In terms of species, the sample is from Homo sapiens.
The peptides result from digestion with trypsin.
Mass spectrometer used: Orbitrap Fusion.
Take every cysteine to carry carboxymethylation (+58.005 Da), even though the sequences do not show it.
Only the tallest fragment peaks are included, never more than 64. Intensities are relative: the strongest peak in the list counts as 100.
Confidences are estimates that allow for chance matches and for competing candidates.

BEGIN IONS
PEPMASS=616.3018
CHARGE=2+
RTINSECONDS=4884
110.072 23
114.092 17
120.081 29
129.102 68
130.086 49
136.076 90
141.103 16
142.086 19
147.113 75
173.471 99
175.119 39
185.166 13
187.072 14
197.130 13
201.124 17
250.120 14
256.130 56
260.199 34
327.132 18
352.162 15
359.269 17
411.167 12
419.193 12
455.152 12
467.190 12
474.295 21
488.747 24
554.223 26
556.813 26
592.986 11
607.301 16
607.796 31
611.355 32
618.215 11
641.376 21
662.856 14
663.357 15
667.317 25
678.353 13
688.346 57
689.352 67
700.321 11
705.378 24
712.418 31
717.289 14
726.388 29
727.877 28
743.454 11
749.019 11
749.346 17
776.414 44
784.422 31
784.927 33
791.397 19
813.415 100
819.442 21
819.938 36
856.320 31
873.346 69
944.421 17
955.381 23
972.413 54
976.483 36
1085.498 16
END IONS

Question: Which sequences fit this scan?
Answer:
1. (fo)-LNYSDHDVIK, probability 85%

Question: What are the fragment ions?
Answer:
110.07	imm(H)
114.09	a1
129.10	y1-H2O
130.09	y1-NH3
136.08	imm(Y)
142.09	b1
147.11	y1
256.13	b2
260.20	y2
352.16	internal-HDV
359.27	y3
419.19	b3
467.19	internal-DHDV
474.30	y4
488.75	y8²⁺
607.30	p-H2O²⁺
607.80	p-NH3²⁺
611.36	y5
726.39	y6
813.42	y7
856.32	b7-NH3
873.35	b7
944.42	a8
955.38	b8-NH3
972.41	b8
976.48	y8
1085.50	b9